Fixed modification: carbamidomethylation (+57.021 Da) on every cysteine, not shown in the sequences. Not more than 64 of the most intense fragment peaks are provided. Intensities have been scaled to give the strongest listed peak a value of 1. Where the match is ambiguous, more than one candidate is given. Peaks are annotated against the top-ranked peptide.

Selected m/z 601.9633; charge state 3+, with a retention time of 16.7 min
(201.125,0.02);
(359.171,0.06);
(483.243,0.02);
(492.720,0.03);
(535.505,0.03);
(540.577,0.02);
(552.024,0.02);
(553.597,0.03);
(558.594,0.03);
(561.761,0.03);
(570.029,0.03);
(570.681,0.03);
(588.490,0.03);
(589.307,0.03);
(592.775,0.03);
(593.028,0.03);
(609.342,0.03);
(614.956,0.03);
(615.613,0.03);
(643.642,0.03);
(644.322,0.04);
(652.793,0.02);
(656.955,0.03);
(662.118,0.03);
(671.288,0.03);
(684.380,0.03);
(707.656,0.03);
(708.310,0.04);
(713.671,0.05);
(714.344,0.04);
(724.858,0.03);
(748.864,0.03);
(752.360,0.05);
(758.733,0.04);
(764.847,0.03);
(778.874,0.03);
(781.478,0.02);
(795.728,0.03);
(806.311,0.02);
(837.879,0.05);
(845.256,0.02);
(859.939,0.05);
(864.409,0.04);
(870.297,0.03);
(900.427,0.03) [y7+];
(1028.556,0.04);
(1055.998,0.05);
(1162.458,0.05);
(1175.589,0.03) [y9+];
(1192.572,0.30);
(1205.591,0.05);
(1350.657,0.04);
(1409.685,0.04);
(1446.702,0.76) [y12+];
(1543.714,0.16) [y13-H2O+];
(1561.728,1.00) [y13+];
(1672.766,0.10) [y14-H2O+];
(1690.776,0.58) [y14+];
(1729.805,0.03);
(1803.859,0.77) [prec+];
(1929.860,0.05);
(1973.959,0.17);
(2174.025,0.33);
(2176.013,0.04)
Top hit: IEDPSSFKPEDHFQK (55%)
Measured neutral mass: 1802.868 Da

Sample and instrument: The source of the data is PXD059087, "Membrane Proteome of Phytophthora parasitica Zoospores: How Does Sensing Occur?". Source organism: Phytophthora nicotianae. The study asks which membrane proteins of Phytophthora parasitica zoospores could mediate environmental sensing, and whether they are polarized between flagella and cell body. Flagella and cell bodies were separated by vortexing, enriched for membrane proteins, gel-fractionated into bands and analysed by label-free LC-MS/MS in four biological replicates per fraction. Sample conditions: material: zoospore flagella membrane fraction; time: zoospore stage; medium: V8 liquid medium, then 2% water agar for 7 days, zoospores released in water; extract: membrane-enriched (Mem-PER), SDS-PAGE gel band in-gel tryptic digest. The protease used was trypsin. The instrument used was timsTOF Pro.